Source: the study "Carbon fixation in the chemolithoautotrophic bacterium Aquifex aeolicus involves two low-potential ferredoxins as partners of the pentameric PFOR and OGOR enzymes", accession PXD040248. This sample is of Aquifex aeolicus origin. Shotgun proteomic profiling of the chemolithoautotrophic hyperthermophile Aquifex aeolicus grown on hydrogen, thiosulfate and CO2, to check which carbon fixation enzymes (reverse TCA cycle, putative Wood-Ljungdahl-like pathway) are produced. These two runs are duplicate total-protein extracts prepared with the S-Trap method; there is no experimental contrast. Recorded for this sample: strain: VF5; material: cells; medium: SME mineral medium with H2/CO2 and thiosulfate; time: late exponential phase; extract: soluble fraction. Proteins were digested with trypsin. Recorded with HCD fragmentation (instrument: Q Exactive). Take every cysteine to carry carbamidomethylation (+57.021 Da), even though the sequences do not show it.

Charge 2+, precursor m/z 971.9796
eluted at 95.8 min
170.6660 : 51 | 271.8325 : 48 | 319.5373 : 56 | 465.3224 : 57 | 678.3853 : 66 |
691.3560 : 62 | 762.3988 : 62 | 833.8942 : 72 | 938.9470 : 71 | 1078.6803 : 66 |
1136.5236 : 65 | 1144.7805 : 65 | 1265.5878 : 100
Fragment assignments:
- 1265.59: b11
- 678.39: y6
- 1136.52: b10
Plausible peptides:
1. RVIGYGDYPDEPYTGIK: 60%